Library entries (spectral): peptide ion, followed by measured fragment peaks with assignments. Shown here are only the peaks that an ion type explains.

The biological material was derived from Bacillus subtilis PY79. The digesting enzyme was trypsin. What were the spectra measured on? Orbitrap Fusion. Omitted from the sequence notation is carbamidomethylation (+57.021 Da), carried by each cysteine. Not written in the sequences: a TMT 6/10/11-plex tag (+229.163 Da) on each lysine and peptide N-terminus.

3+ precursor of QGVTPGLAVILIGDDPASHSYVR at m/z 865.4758
110.071 (Intensität 32) [imm(H)]
136.076 (Intensität 13) [imm(Y)]
155.081 (Intensität 48) [internal PG]
171.113 (Intensität 13) [internal GL]
175.119 (Intensität 47) [y1]
225.098 (Intensität 23) [internal SH]
230.170 (Intensität 53) [tag ion]
256.129 (Intensität 13) [internal TPG]
268.166 (Intensität 57) [internal PGL]
274.188 (Intensität 16) [y2]
339.203 (Intensität 74) [internal PGLA]
358.229 (Intensität 36) [b1]
393.189 (Intensität 14) [internal PASH]
415.251 (Intensität 47) [b2]
437.250 (Intensität 16) [y3]
438.272 (Intensität 20) [internal PGLAV]
480.221 (Intensität 17) [internal PASHS]
486.324 (Intensität 40) [a3]
514.320 (Intensität 217) [b3]
524.283 (Intensität 50) [y4]
587.373 (Intensität 18) [a4]
597.357 (Intensität 138) [b4-H2O]
615.368 (Intensität 507) [b4]
643.284 (Intensität 14) [internal PASHSY]
661.344 (Intensität 52) [y5]
694.409 (Intensität 20) [b5-H2O]
748.376 (Intensität 55) [y6]
769.442 (Intensität 696) [b6]
819.412 (Intensität 35) [y7]
854.531 (Intensität 105) [a7]
882.527 (Intensität 477) [b7]
898.455 (Intensität 66) [y8-H2O]
899.446 (Intensität 74) [y8-NH3]
916.466 (Intensität 1000) [y8]
925.568 (Intensität 45) [a8]
953.564 (Intensität 892) [b8]
1014.470 (Intensität 16) [y9-NH3]
1024.636 (Intensität 25) [a9]
1031.493 (Intensität 116) [y9]
1052.632 (Intensität 308) [b9]
1146.517 (Intensität 27) [y10]
1165.717 (Intensität 60) [b10]
1186.522 (Intensität 16) [y11-NH3]
1203.541 (Intensität 256) [y11]
1316.625 (Intensität 115) [y12]
1429.711 (Intensität 62) [y13]
Est. probability: 99%

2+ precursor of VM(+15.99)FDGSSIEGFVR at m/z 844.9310
120.081 (Intensität 127) [imm(F)]
158.093 (Intensität 50) [y1-NH3]
175.119 (Intensität 248) [y1]
230.171 (Intensität 875) [tag ion]
257.162 (Intensität 91) [y2-NH3]
274.188 (Intensität 35) [y2]
301.245 (Intensität 665) [a1]
329.240 (Intensität 310) [b1]
334.141 (Intensität 35) [internal EGF]
404.231 (Intensität 38) [y3-NH3]
412.277 (Intensität 128) [b2-CH4SO]
476.275 (Intensität 45) [b2]
478.279 (Intensität 346) [y4]
559.346 (Intensität 54) [b3-CH4SO]
607.322 (Intensität 39) [y5]
674.374 (Intensität 277) [b4-CH4SO]
720.406 (Intensität 45) [y6]
731.396 (Intensität 57) [b5-CH4SO]
807.439 (Intensität 73) [y7]
812.933 (Intensität 437) [prec-CH4SO^2+]
818.426 (Intensität 67) [b6-CH4SO]
876.456 (Intensität 43) [y8-H2O]
894.472 (Intensität 51) [y8]
905.460 (Intensität 125) [b7-CH4SO]
933.481 (Intensität 108) [y9-H2O]
951.492 (Intensität 1000) [y9]
969.453 (Intensität 41) [b7]
1018.544 (Intensität 79) [b8-CH4SO]
1049.497 (Intensität 51) [y10-NH3]
1066.520 (Intensität 182) [y10]
1147.586 (Intensität 52) [b9-CH4SO]
1204.604 (Intensität 101) [b10-CH4SO]
1213.589 (Intensität 106) [y11]
1268.612 (Intensität 36) [b10]
1296.626 (Intensität 323) [y12-CH4SO]
Est. probability: 99%

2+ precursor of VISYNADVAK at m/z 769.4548
136.076 (Intensität 34) [imm(Y)]
186.088 (Intensität 25) [internal NA]
230.171 (Intensität 1000) [tag ion]
301.115 (Intensität 24) [internal NAD]
301.244 (Intensität 361) [a1]
329.239 (Intensität 581) [b1]
376.277 (Intensität 289) [y1]
414.329 (Intensität 63) [a2]
442.324 (Intensität 273) [b2]
447.314 (Intensität 253) [y2]
501.362 (Intensität 29) [a3]
511.345 (Intensität 47) [b3-H2O]
529.356 (Intensität 202) [b3]
546.383 (Intensität 284) [y3]
661.411 (Intensität 119) [y4]
664.425 (Intensität 55) [a4]
674.409 (Intensität 39) [b4-H2O]
692.420 (Intensität 77) [b4]
732.447 (Intensität 89) [y5]
778.467 (Intensität 33) [a5]
806.462 (Intensität 146) [b5]
846.491 (Intensität 90) [y6]
849.505 (Intensität 23) [a6]
877.501 (Intensität 52) [b6]
975.501 (Intensität 28) [b7-NH3]
992.528 (Intensität 413) [b7]
1009.553 (Intensität 79) [y7]
1063.602 (Intensität 26) [a8]
1091.596 (Intensität 99) [b8]
1096.586 (Intensität 156) [y8]
1162.632 (Intensität 58) [b9]
1209.669 (Intensität 125) [y9]
Est. probability: 99%